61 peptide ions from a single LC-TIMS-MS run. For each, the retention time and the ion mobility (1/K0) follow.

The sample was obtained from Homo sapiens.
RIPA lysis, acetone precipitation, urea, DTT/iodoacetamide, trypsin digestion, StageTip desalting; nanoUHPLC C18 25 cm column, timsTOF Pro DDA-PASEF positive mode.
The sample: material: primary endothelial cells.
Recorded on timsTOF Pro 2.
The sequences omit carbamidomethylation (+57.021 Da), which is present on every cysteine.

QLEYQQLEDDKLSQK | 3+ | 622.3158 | 22.7 min | 0.885
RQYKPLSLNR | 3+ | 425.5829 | 11.1 min | 0.768
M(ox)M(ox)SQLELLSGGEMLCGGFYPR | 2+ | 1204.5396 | 55.7 min | 1.284
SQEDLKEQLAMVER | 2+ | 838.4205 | 21.6 min | 1.097
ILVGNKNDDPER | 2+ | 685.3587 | 10.1 min | 0.998
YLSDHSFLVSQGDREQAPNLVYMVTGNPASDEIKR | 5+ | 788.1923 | 49.5 min | 1.040
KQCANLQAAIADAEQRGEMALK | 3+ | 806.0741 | 42.4 min | 1.092
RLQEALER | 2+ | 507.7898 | 9.7 min | 0.882
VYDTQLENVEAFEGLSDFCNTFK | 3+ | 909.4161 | 58.8 min | 1.142
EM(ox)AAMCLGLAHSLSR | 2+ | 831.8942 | 30.5 min | 1.097
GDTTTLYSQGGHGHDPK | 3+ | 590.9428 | 8.2 min | 0.866
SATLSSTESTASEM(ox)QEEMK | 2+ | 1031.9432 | 14.5 min | 1.148
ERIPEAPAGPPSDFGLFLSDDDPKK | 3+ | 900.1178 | 47.1 min | 1.083
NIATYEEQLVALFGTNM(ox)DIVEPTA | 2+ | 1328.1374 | 62.3 min | 1.349
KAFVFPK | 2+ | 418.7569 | 18.7 min | 0.795
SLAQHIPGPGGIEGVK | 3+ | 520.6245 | 27.1 min | 0.747
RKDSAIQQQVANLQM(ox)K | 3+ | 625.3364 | 15.4 min | 0.854
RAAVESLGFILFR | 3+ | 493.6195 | 54.9 min | 0.831
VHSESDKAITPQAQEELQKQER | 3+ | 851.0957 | 12.3 min | 1.080
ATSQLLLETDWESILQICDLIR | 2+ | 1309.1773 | 64.0 min | 1.372
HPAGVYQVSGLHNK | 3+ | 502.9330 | 11.5 min | 0.837
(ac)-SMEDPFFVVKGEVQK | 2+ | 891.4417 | 50.8 min | 1.123
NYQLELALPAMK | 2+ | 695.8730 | 50.5 min | 0.997
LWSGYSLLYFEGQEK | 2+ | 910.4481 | 54.7 min | 1.125
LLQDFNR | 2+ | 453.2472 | 18.2 min | 0.794
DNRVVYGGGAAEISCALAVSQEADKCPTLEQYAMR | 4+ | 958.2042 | 50.8 min | 1.157
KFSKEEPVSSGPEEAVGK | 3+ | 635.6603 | 11.7 min | 0.839
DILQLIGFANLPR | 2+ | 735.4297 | 62.4 min | 1.088
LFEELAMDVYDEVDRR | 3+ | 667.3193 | 57.1 min | 0.902
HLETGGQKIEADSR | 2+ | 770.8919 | 7.8 min | 1.065
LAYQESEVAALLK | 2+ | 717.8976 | 44.1 min | 1.040
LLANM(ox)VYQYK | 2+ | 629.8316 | 23.9 min | 0.963
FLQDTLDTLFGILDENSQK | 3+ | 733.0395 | 63.4 min | 1.006
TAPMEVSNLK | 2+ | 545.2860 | 18.7 min | 0.891
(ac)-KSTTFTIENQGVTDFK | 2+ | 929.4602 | 34.4 min | 1.137
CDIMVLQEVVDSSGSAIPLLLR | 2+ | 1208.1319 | 63.2 min | 1.302
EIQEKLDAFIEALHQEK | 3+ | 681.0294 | 50.5 min | 0.955
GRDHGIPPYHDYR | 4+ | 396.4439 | 9.5 min | 0.753
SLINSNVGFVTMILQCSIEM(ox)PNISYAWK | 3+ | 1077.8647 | 63.3 min | 1.081
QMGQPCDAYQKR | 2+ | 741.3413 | 8.5 min | 1.008
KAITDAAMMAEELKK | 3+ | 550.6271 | 26.0 min | 0.839
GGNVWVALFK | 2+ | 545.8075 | 53.3 min | 0.876
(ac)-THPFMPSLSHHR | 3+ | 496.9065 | 12.4 min | 0.784
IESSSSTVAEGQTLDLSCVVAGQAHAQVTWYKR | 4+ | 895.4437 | 45.0 min | 1.056
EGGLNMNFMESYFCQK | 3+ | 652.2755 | 54.8 min | 0.877
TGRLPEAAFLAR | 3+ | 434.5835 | 29.4 min | 0.781
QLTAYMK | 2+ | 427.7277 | 15.5 min | 0.790
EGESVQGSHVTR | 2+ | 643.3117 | 6.5 min | 0.958
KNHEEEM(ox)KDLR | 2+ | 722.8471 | 5.2 min | 0.986
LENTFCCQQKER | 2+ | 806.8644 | 27.1 min | 1.067
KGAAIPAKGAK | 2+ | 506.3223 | 5.8 min | 0.879
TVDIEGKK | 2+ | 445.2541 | 7.2 min | 0.798
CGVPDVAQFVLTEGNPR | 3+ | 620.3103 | 52.3 min | 0.902
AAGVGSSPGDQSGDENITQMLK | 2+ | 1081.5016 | 33.9 min | 1.182
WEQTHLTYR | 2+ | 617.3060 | 14.9 min | 0.931
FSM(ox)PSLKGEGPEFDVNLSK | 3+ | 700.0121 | 37.1 min | 0.864
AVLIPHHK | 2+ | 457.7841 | 8.6 min | 0.832
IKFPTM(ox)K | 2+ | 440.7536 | 13.6 min | 0.775
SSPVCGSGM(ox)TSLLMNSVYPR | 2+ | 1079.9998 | 40.7 min | 1.207
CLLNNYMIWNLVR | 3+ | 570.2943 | 60.9 min | 0.841
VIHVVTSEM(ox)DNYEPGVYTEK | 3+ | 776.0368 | 25.1 min | 0.962